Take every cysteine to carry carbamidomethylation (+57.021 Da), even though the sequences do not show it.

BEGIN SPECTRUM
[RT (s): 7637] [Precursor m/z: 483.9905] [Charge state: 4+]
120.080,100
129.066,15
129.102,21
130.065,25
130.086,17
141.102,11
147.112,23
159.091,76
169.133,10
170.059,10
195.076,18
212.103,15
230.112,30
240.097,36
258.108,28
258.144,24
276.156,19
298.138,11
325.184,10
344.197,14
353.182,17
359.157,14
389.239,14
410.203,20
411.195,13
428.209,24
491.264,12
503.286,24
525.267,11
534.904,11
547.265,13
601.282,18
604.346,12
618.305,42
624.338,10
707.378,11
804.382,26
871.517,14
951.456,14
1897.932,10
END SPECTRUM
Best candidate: EQLGPVTQEFWDNLEK
ID confidence: 0.99
Competing matches: nothing close
Molecular formula: C87H129N21O29 | Theoretical neutral mass: 1931.9265 Da | Precursor mass error: +3.3 ppm | Backbone bonds with an ion: 11 of 15 | Measured neutral mass: 1931.933 Da
Annotation: 120.080 = F immonium; 129.102 = y1-H2O; 130.086 = y1-NH3; 147.112 = y1; 159.091 = W immonium; 230.112 = a2; 240.097 = b2-H2O; 258.108 = b2; 258.144 = y2-H2O; 276.156 = y2; 353.182 = b3-H2O; 359.157 = internal TQE; 389.239 = y3; 410.203 = b4-H2O; 428.209 = b4; 503.286 = y4; 525.267 = b5; 601.282 = y5-NH3; 618.305 = y5; 624.338 = b6; 707.378 = b7-H2O; 804.382 = y6; 951.456 = y7

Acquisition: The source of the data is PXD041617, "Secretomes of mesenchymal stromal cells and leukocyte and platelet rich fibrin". Species of origin: Homo sapiens. Peptides were produced with trypsin as the protease. Mass spectrometer LTQ Orbitrap Elite, fragmentation HCD.